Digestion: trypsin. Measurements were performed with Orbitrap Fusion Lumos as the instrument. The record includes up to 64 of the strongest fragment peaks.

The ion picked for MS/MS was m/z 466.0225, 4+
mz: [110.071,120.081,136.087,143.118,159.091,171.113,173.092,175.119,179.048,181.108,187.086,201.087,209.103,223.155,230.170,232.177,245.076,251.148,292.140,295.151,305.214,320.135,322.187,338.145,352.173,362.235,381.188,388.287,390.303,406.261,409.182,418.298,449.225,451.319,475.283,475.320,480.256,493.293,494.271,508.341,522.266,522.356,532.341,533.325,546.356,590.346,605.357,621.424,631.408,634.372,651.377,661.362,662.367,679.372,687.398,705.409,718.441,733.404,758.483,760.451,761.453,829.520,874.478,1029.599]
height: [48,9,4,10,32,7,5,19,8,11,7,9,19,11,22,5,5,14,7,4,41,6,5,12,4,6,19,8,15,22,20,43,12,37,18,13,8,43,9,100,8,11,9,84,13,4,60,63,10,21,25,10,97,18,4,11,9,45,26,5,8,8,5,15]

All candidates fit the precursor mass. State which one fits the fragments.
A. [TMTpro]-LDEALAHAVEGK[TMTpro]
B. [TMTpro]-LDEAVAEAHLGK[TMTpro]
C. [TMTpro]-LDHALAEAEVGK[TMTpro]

B: [TMTpro]-LDEAVAEAHLGK[TMTpro].

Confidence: 99%
Fragment ions:
mz,ion
508.341,y2
662.367,b3
533.325,b2
621.424,y3
110.071,imm. H
733.404,b4
418.298,b1
305.214,cleaved tag
451.319,y1
758.483,y4
634.372,a3
409.182,internal-AEAH
209.103,internal-AH
1029.599,y7
390.303,a1
251.148,internal-HL
338.145,internal-EAH
705.409,a4
223.155,internal-HL-CO
181.108,internal-AH-CO
143.118,internal-AV-CO
201.087,internal-EA
829.520,y5
171.113,internal-AV
320.135,internal-EAH-H2O
322.187,internal-AHL
173.092,internal-EA-CO
245.076,internal-DE